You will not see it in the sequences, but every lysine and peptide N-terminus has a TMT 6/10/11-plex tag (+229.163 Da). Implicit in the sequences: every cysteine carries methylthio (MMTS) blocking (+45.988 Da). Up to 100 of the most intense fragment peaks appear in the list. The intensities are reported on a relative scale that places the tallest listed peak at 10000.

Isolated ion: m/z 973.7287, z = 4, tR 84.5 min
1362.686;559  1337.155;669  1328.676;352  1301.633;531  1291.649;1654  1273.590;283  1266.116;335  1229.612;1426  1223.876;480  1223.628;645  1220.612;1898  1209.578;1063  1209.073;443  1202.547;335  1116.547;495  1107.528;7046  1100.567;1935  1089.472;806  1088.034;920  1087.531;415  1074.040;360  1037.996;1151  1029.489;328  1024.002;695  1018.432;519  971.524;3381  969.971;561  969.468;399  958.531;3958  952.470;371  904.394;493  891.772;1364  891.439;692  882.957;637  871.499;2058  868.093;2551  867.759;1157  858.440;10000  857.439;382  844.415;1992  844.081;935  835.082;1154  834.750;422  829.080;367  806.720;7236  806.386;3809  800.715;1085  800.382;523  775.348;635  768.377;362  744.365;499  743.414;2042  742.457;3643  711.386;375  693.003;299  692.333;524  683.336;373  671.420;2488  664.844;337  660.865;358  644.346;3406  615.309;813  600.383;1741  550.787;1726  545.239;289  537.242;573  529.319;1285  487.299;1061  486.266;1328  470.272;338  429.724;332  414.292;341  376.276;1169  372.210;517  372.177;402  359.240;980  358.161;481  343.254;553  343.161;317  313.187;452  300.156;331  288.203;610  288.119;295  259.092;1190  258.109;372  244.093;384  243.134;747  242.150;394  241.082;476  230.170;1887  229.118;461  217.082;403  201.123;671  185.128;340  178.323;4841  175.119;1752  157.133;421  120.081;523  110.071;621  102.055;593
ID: LADDVDLEQ(+0.98)VANETHGHVGADLAALCSEAALQAIR 0.99
Molecular formula: C161[13C]4H268N45[15N]O58S2
Precursor error: -3.2 ppm
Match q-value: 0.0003
Measured neutral mass: 3890.886 Da
Order taken from the database: A11-G16, A20-D21
Fragment matches:
ion	m/z
E immonium	102.055
H immonium	110.071
internal LA-CO	157.133
y1	175.119
internal LA	185.128
internal DL-CO	201.123
internal SE	217.082
internal DL	229.118
whole tag	230.170
internal EQ(+0.98)-H2O	241.082
internal LQ	242.150
internal LE	243.134
internal NE	244.093
internal EQ(+0.98)	259.092
internal SEA	288.119
y2	288.203
internal Q(+0.98)VA	300.156
internal ALQ	313.187
internal VGAD	343.161
b1	343.254
internal DLE	358.161
y3	359.240
internal LEQ(+0.98)	372.177
b2	414.292
y4-NH3	470.272
y4	487.299
b3	529.319
y5	600.383
b4	644.346
y6	671.420
b17³⁺	692.333
y7	742.457
b5	743.414
b19³⁺	744.365
b21³⁺	806.386
b21³⁺ isotope	806.720
b22³⁺	844.081
b22³⁺ isotope	844.415
b6	858.440
b23³⁺	867.759
b23³⁺ isotope	868.093
y8	871.499
b24³⁺	891.439
b24³⁺ isotope	891.772
y9	958.531
b16²⁺	969.468
b16²⁺ isotope	969.971
b7	971.524
b17-NH3²⁺	1029.489
b17²⁺	1037.996
b18²⁺	1087.531
b18²⁺ isotope	1088.034
b8	1100.567
y10	1107.528
y22-H2O²⁺	1116.547
b21²⁺	1209.073
b21²⁺ isotope	1209.578
y11	1220.612
b9	1229.612
y12	1291.649
b10	1328.676
y13	1362.686

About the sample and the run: Species: Mus musculus. Recorded for this sample: strain: C57BL/6J; material: quadriceps muscle; extract: TiO2 phosphopeptide enrichment (acetyl-lysine flow-through); sex: male; mixed groups: young, aged, aged + Corylin, pooled reference. Digestion: trypsin. The instrument was Orbitrap Fusion Lumos.